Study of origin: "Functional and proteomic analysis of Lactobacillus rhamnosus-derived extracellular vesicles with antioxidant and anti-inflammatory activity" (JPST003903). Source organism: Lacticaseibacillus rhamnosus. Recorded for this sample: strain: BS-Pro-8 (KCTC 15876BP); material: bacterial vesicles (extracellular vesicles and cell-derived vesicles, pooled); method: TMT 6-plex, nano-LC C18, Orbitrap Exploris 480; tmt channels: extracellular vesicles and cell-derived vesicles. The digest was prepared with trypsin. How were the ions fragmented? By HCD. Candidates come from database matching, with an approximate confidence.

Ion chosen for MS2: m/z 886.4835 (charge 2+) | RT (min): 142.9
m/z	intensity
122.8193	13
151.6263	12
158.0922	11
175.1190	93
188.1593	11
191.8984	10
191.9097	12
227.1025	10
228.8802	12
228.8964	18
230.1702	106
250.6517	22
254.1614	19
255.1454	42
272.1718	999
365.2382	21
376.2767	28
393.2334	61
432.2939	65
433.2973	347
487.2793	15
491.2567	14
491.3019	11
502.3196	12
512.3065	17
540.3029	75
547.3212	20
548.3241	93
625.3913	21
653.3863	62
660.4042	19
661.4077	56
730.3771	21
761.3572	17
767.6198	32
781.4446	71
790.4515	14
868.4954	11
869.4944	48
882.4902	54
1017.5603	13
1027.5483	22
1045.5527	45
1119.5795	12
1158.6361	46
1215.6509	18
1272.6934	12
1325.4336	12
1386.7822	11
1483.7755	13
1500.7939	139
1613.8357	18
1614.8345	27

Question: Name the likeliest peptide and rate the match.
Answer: [TMT6plex]-YFIQTYLGGLDPR (prob. 0.99)

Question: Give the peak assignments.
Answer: 175.1190: y1; 272.1718: y2; 1119.5795: y10; 393.2334: b1; 540.3029: b2; 653.3863: b3; 781.4446: b4; 882.4902: b5; 1045.5527: b6; 1158.6361: b7; 1215.6509: b8; 1272.6934: b9; 1500.7939: b11; 158.0922: y1-17; 254.1614: y2-18; 255.1454: y2-17; 1027.5483: b6-18; 1483.7755: b11-17; 365.2382: a1; 512.3065: a2; 625.3913: a3; 1017.5603: a6; 230.1702: tag ion

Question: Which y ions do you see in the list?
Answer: y1, y2 and y10.

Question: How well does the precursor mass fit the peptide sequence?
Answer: The mass error is +1.0 ppm, as the calculated m/z is 886.4827.

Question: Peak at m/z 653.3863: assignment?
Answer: m/z 653.3863 corresponds to b3, i.e. the first 3 residues (YFI), charge 1+.

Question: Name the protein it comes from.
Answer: Alpha/beta hydrolase (CYJ91_14055, A0AAP8IXE6), residues 166 to 178 (not unique: other genes encoding it, 3).